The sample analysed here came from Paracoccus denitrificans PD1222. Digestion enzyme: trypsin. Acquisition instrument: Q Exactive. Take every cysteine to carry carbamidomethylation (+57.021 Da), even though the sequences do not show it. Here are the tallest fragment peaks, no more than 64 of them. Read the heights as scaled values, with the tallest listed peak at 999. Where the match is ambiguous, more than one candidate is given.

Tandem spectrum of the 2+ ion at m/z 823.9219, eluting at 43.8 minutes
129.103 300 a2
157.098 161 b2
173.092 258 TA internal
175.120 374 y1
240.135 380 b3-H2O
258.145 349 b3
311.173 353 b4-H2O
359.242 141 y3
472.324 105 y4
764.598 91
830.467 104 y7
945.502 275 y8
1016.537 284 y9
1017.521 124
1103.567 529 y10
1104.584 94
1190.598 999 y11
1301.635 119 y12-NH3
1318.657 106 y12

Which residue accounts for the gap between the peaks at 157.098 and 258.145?
For a gap of 101.047, the match is threonine (T), with residue mass 101.048.

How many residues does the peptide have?
16 residues long.

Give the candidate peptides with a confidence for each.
{"GVTAQSSADQTELALR": "99%"}

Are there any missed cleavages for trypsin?
There are none.

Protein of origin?
Secretion protein HlyD family protein (Pden_2675, A1B5G8), residues 147 to 162.